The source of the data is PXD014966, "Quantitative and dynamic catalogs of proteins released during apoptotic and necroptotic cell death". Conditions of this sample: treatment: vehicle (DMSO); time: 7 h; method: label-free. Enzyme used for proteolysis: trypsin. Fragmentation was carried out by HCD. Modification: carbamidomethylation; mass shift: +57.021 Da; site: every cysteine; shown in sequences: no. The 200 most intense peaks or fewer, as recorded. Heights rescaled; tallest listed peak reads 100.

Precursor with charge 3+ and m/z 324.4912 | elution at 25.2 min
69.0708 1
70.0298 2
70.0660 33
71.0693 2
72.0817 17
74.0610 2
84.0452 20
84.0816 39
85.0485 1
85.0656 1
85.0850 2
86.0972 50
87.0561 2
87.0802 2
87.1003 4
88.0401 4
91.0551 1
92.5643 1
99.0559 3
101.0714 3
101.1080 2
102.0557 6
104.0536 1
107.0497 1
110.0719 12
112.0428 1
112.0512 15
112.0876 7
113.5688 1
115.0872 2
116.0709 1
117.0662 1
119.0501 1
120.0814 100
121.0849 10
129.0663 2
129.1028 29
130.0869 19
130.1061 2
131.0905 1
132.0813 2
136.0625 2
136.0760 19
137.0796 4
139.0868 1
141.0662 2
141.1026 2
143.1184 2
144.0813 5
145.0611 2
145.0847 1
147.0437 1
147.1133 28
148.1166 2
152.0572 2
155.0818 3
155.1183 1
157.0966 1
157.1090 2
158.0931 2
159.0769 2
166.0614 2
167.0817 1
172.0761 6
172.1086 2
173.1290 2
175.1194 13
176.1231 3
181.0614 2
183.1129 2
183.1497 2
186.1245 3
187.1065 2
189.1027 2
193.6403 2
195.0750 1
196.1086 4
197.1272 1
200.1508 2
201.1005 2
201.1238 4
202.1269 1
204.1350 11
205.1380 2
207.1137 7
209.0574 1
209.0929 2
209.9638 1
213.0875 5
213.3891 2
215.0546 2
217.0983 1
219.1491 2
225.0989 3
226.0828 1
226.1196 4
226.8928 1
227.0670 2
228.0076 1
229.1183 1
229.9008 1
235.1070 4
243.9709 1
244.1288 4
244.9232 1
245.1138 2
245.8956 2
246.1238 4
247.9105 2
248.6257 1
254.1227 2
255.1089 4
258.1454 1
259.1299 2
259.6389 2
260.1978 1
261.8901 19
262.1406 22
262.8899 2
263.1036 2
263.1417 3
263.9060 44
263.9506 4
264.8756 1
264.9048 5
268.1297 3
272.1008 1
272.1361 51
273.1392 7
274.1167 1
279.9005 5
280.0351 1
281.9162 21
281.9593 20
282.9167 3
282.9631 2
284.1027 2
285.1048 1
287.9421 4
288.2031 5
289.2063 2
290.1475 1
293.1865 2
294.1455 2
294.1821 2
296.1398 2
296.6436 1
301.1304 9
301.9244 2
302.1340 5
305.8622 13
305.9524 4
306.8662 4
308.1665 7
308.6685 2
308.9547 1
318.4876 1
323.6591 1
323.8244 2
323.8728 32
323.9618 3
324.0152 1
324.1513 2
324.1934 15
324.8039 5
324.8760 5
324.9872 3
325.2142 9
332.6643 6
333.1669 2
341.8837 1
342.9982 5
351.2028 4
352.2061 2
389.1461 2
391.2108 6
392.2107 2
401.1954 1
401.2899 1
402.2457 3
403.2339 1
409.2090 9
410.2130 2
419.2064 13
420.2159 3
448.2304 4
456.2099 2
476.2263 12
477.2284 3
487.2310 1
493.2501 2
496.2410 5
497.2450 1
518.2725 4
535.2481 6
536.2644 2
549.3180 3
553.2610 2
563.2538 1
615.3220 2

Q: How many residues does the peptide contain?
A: Residues: 8.

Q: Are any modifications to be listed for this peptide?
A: No modifications to list.

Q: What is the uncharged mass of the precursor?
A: A neutral mass of 970.452 Da follows from (m/z − 1.00728) × 3.

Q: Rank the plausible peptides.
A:
1. RDFGSFDK: 0.99

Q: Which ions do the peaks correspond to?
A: y1++ 74.06, immonium K-NH3 84.08, immonium K-NH3 M+1 85.09, immonium D 88.04, immonium K 101.11, immonium R-NH3 112.09, immonium F 120.08, immonium F M+1 121.08, y1-H2O 129.10, y1-NH3 130.09, y1-H2O M+1 130.11, y1-NH3 M+1 131.09, y1 147.11, y1 M+1 148.12, b3-H2O++ 201.10, y2-H2O 244.13, y2-NH3 245.11, y4++ 248.63, b2-H2O 254.12, b2-NH3 255.11, y2 262.14, y2 M+1 263.14, y5-H2O++ 268.13, b2 272.14, b2 M+1 273.14, p-H2O+++ 318.49, a3 391.21, a3 M+1 392.21, b3-H2O 401.20, y3 409.21, y3 M+1 410.21, b3 419.21, a4 448.23, b4 476.23, b4 M+1 477.23, y4 496.24, y4 M+1 497.25, y5-H2O 535.25, y5 553.26, b5 563.25